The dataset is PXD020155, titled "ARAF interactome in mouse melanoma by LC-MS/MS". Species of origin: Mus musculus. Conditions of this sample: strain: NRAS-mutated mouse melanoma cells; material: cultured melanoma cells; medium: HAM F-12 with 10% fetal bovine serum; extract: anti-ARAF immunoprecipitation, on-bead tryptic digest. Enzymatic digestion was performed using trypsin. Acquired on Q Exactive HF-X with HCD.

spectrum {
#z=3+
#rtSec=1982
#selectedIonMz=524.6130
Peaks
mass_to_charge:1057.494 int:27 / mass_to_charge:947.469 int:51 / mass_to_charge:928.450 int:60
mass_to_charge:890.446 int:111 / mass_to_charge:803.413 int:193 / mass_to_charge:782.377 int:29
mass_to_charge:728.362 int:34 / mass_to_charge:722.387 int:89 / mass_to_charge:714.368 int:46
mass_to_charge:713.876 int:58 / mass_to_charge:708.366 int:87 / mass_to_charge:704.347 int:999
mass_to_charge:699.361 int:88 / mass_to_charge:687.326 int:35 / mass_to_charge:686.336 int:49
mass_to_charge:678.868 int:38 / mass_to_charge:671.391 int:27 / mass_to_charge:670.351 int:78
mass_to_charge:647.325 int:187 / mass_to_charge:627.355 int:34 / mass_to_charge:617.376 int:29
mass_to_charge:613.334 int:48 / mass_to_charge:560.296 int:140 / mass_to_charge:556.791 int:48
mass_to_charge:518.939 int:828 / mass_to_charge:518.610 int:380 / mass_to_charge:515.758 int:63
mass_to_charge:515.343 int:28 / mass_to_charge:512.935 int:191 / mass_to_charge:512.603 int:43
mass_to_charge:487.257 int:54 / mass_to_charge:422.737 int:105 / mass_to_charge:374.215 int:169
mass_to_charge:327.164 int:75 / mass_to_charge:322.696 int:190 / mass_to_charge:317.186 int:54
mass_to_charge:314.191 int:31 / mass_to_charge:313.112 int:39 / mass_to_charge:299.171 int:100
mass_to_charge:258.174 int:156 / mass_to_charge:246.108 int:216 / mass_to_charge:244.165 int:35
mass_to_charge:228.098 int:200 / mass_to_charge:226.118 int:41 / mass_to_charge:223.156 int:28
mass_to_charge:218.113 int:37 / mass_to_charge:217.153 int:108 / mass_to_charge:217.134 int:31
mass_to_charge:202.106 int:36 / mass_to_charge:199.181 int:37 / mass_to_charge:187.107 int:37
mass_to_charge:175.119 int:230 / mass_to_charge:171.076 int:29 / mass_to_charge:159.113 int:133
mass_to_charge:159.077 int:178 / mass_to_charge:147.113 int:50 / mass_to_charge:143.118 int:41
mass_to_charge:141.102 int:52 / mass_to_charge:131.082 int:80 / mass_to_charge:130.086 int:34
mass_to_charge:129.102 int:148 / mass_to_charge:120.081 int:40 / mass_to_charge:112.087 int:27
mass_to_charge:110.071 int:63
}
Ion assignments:
518.94 prec-NH3+++
518.61 prec-H2O+++
175.12 y1
322.70 y5++
258.17 y4++
422.74 y7++
722.39 y12++
699.36 b12++
670.35 y11-NH3++
928.45 b8
713.88 y12-NH3++
487.26 y8++
613.33 y10-NH3++
556.79 y9-NH3++
313.11 b3-NH3
678.87 y11++
627.36 y5-NH3
728.36 b6
314.19 y2-NH3
782.38 b7-NH3
515.34 y4
112.09 imm(R-NH3)
1057.49 b9
Match: QSNLREAEEALRR
Confidence in the match: 99%
Modifications: none | Formula: C63H110N24O23 | Matched intensity: 39% | Cleavages seen: 7 of 12 | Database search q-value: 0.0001 | Precursor neutral mass: 1570.817 Da
Probably co-isolated: TGSVGSWGAAR/2 at m/z 524.76, with b2 159.08, b3 246.11, y4 374.22, y5 560.30, y6 647.33, y7 704.35, y8 803.41, y9 890.45, y10 947.47